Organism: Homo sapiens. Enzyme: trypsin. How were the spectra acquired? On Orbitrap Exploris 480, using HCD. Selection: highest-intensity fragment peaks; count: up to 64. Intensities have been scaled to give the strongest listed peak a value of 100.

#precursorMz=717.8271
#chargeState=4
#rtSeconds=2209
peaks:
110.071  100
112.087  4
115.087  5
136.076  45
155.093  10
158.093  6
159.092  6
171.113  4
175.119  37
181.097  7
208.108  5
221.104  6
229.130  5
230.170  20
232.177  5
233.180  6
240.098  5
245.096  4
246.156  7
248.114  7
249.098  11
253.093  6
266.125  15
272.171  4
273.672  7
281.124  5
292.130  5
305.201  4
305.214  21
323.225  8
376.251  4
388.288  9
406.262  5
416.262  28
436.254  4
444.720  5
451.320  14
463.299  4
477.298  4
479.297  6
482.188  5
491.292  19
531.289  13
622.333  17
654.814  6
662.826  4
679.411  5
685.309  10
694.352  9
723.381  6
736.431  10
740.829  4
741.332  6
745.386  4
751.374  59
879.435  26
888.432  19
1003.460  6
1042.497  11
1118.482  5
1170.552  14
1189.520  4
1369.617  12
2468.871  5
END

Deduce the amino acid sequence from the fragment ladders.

The precursor ion (m/z 717.8271, charge 4+) has a neutral mass of 2867.279 Da.

y-ion series, C-terminus onward, starting at 19.018 (water plus a proton):
y1 175.119: +156.101 = R
y2 246.156: +71.037 = A
y4 416.262: +170.106 = a mass that would fit A + V, or G + L/I
y5 531.289: +115.027 = D
y6 694.352: +163.063 = Y
y8 888.432: +194.080 = a mass that would fit G + H
y9 1003.460: +115.028 = D
y10 1118.482: +115.022 = D
y11 1189.520: +71.038 = A
Intact peptide (MH+) less the final y ion: 1678.77 = unidentified residues

b series (read from the N-terminus; start 1.007, a proton):
b1 491.292: +490.285 = W with the terminal +304.21
b2 622.333: +131.041 = M
b3 751.374: +129.041 = E
b4 879.435: +128.061 = Q
b5 1042.497: +163.062 = Y
b6 1170.552: +128.055 = Q

Between the cleavages of b 1170.552 and y 1189.520, by the precursor mass: 509.22 = unidentified residues

Together the steps give [TMTpro]-WMEQYQ(509.22 Da)ADD(194.080 Da)YD(170.106 Da)AR, with each open stretch written as its mass.

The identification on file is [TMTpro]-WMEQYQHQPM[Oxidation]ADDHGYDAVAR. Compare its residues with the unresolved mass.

The gap of 509.22 is HQPM[Oxidation], calculated 509.206.
The gap of 194.080 is HG, calculated 194.080.
The gap of 170.106 is AV, calculated 170.106.
Peptide mass: 2867.272 Da (calculated).

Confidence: near certain
Marked peaks: H immonium (110.07), R-NH3 immonium (112.09), Y immonium (136.08), y1-NH3 (158.09), W immonium (159.09), internal AV (171.11), y1 (175.12), y2-NH3 (229.13), internal PM[Oxidation] (245.10), y2 (246.16), internal DH (253.09), internal QH (266.13), internal QY (292.13), whole tag (305.21), y4 (416.26), y8++ (444.72), a1 (463.30), b1 (491.29), y5 (531.29), b2 (622.33), y6 (694.35), a3 (723.38), b3 (751.37), b4 (879.44), y8 (888.43), y9 (1003.46), b5 (1042.50), y10 (1118.48), b6 (1170.55), y11 (1189.52), y13-CH4SO (1369.62)